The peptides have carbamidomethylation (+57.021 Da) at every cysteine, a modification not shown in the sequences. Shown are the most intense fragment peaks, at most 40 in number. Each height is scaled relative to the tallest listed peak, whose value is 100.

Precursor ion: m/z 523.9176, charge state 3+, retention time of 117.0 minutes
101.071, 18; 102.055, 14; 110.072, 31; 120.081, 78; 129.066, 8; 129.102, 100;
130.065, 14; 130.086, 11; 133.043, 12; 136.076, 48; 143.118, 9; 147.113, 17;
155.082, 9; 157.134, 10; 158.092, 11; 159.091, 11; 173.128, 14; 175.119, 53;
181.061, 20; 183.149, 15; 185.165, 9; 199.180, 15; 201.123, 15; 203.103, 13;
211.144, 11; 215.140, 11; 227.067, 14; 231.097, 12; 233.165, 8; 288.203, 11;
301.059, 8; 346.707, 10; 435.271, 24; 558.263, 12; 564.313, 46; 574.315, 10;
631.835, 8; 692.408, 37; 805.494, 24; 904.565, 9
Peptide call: QDDCM(ox)VLKEFLR
Conf.: near certain, 99%
Close rivals: none
Modifications: oxidation on M5
Formula: C66H108N18O22S2
Theoretical neutral mass: 1568.7327 Da
Mass error: -1.1 ppm
From protein: Formin-like protein 1 (FMNL1, O95466)
Precursor neutral mass: 1568.731 Da
Fragment annotation:
101.071, 18 a1; 102.055, 14 imm(E); 110.072, 31 ?; 120.081, 78 imm(F); 129.066, 8 ?; 129.102, 100 ?;
130.065, 14 ?; 130.086, 11 ?; 133.043, 12 imm(C(cam)); 136.076, 48 ?; 143.118, 9 ?; 147.113, 17 ?;
155.082, 9 ?; 157.134, 10 ?; 158.092, 11 y1-NH3; 159.091, 11 ?; 173.128, 14 ?; 175.119, 53 y1;
181.061, 20 ?; 183.149, 15 ?; 185.165, 9 ?; 199.180, 15 ?; 201.123, 15 ?; 203.103, 13 ?;
211.144, 11 ?; 215.140, 11 ?; 227.067, 14 b2-NH3; 231.097, 12 ?; 233.165, 8 ?; 288.203, 11 y2;
301.059, 8 ?; 346.707, 10 y5++; 435.271, 24 y3; 558.263, 12 ?; 564.313, 46 y4; 574.315, 10 ?;
631.835, 8 ?; 692.408, 37 y5; 805.494, 24 y6; 904.565, 9 y7

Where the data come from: Source organism: Homo sapiens. Recorded for this sample: material: peripheral blood mononuclear cells; treatment: untreated control; extract: cytoplasmic proteins; method: LC-MS/MS, Q Exactive. Enzymatic digestion was performed using trypsin. Fragmentation = HCD.